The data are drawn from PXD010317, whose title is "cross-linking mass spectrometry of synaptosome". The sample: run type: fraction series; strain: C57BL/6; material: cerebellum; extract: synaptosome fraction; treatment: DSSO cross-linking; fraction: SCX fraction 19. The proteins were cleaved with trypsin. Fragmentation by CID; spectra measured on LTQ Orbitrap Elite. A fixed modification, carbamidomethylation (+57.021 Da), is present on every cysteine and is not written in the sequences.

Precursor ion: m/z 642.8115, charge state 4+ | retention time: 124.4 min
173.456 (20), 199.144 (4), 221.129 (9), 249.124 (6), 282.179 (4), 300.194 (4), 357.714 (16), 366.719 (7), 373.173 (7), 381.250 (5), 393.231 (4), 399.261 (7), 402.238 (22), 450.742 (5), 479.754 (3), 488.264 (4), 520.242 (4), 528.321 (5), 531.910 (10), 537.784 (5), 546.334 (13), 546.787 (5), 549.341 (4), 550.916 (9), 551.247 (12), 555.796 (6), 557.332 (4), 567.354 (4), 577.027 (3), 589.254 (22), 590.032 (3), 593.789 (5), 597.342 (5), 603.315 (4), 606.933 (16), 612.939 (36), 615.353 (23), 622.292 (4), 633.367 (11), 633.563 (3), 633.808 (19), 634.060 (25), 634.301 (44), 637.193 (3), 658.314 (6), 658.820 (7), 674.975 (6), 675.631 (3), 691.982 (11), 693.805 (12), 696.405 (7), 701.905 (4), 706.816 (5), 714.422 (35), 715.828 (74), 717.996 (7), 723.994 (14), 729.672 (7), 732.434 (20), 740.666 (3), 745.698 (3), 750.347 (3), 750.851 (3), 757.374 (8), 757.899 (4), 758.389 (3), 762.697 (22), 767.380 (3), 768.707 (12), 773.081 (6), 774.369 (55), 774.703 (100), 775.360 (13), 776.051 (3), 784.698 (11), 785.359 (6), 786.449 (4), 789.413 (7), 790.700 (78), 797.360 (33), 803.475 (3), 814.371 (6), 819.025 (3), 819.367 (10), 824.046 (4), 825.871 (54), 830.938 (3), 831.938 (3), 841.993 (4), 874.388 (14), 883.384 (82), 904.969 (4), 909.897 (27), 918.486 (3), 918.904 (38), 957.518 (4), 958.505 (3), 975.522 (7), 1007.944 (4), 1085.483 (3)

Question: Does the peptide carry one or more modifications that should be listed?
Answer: Yes, it bears formylation on S12.

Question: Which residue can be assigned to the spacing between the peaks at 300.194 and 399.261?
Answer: Measured gap 99.067 versus residue mass 99.068: a match to valine (V).

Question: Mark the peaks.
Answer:
958.505,y(8)
479.754,y(8)++
593.789,y(10)++
658.314,y(11)++
715.828,y(12)++
797.360,y(13)++
531.910,y(13)+++
825.871,y(14)++
550.916,y(14)+++
883.384,y(15)++
589.254,y(15)+++
918.904,y(16)++
612.939,y(16)+++
674.975,y(18)+++
1085.483,y(19)++
723.994,y(19)+++
790.700,y(21)+++
199.144,b(2)
300.194,b(3)
399.261,b(4)
546.334,b(5)
633.367,b(6)
732.434,b(7)
803.475,b(8)
918.486,b(9)
975.522,b(10)
706.816,y(12)-H2O++
874.388,y(15)-H2O++
909.897,y(16)-H2O++
282.179,b(3)-H2O
381.250,b(4)-H2O
528.321,b(5)-H2O
615.353,b(6)-H2O
714.422,b(7)-H2O
957.518,b(10)-H2O
373.173,int. SVAD
551.247,y(14)+++ 13C
658.820,y(11)++ 13C

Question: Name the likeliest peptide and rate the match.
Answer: VVTVFSVADGYS[+27.9949]ENNVFYGHHAK [90%]

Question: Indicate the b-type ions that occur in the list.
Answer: b2, b3, b4, b5, b6, b7, b8, b9 and b10.

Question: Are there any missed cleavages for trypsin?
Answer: No.